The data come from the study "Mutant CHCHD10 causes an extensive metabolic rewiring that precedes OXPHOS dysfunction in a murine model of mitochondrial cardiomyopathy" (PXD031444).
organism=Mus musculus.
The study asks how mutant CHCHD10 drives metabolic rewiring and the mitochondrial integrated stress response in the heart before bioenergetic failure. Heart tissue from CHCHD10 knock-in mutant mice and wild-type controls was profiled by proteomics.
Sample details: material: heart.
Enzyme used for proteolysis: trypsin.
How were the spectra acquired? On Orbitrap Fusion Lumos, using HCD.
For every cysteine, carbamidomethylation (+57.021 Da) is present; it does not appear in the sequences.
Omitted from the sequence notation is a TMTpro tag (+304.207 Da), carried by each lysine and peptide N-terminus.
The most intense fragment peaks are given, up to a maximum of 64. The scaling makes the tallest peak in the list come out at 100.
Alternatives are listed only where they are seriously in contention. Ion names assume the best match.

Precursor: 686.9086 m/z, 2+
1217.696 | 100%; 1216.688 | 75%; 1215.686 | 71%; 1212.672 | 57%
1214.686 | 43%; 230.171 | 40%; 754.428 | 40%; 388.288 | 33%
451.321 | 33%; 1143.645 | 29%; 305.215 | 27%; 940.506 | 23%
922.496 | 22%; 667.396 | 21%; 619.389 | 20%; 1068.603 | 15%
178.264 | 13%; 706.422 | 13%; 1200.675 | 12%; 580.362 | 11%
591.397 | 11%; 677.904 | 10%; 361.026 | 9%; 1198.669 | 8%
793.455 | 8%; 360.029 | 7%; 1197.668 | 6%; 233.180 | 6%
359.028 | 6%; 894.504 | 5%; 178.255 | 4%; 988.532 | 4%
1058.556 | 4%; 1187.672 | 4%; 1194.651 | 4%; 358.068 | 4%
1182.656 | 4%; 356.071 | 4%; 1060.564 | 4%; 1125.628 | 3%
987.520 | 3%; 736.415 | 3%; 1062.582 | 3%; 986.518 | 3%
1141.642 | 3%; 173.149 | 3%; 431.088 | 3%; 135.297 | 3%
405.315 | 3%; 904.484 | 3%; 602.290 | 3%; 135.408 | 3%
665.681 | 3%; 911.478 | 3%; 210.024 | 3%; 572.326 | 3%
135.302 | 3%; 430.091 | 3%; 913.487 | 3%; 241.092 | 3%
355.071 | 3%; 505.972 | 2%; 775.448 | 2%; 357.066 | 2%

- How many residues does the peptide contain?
  7 residues long.

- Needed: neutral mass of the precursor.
  Multiplying (m/z − 1.00728) by 2 gives a neutral mass of 1371.803 Da.

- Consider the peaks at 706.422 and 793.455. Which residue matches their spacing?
  They sit 87.033 apart, and that matches serine (S) (residue mass 87.032).

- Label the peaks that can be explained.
  - y1, 451.32
- y2, 580.36
- y3, 667.40
- y4, 754.43
- b3, 619.39
- b4, 706.42
- b5, 793.46
- b6, 922.50
- y4-18, 736.42
- b5-18, 775.45
- b6-18, 904.48
- a3, 591.40
- a6, 894.50
- precursor-18^2, 677.90
- cleaved tag, 305.22

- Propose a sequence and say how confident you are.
  ASRSSEK
Probability: 0.90

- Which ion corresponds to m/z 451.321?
  Assignment for m/z 451.321: y1, i.e. the last residue (K), charge 1+.

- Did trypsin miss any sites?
  Yes; the enzyme missed 1, after R3.

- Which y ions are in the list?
  y1, y2, y3 and y4.

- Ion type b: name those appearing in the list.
  b3, b4, b5 and b6.